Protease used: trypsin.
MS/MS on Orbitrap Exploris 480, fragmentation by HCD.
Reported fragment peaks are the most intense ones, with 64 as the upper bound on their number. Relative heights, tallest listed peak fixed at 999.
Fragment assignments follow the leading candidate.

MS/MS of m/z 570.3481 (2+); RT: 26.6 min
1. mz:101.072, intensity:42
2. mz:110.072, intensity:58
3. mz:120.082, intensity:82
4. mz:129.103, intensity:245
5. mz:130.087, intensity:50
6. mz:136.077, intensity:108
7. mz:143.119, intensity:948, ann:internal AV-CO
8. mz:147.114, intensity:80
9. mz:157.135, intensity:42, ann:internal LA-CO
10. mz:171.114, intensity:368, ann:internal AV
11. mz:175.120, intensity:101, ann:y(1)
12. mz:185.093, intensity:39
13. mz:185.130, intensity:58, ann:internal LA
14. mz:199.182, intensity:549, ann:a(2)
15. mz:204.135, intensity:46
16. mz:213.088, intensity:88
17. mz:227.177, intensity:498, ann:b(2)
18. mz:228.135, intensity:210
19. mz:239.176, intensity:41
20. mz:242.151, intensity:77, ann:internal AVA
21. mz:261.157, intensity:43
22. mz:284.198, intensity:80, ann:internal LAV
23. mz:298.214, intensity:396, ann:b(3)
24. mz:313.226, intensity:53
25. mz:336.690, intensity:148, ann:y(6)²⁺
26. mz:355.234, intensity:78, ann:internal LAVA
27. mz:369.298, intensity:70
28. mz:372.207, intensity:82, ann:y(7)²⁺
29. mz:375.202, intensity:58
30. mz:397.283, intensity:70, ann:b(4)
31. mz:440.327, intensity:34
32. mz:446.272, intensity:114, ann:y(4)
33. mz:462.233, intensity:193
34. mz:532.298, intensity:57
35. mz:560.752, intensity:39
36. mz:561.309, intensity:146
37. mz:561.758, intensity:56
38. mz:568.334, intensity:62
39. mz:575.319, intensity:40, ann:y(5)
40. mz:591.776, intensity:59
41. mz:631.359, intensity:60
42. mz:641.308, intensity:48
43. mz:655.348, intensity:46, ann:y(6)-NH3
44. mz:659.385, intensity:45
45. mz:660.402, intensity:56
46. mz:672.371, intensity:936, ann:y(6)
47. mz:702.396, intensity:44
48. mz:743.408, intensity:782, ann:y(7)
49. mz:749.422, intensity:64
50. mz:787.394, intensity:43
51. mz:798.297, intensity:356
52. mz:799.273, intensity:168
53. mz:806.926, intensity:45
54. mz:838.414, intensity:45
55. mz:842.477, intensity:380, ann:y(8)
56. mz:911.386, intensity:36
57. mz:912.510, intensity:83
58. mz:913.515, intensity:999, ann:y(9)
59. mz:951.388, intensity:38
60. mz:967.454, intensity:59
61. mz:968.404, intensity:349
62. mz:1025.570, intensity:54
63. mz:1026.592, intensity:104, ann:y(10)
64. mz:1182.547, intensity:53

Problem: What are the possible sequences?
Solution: LLAVAPEGLTR
Certainty: 0.99
Looks chimeric with: FRDLVAQAVVSQEDYEQKR, charge 4, m/z 571.05; its peaks: b(5) 631.359, b(6) 702.396, y(6) 838.414, y(7) 967.454, y(9) 1182.547